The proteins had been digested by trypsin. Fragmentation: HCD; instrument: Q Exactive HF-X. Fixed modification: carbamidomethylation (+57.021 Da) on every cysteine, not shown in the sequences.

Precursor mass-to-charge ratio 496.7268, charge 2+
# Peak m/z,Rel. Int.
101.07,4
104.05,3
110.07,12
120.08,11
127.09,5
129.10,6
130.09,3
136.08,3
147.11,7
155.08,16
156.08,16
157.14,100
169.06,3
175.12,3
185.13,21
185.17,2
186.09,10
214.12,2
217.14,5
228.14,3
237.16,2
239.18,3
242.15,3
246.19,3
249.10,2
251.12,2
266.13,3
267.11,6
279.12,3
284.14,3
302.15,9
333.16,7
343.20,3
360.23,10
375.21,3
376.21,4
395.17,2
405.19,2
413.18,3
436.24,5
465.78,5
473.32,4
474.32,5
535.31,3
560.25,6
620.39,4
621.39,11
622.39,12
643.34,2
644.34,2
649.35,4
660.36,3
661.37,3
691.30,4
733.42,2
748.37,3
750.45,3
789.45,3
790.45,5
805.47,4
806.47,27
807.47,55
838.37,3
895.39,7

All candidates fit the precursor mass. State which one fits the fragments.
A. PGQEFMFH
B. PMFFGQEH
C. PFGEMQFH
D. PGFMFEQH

Option D. Matched b and y ions stand at 4 for A, 3 for B, 4 for C and 9 for D.

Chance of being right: 99%
Peak identities: 156.08 y1, 284.14 y2, 413.18 y3, 560.25 y4, 691.30 y5, 838.37 y6, 895.39 y7, 155.08 b2, 302.15 b3, 266.13 y2-H2O, 267.11 y2-NH3, 395.17 y3-H2O, 127.09 a2, 101.07 immonium Q, 104.05 immonium M, 110.07 immonium H, 120.08 immonium F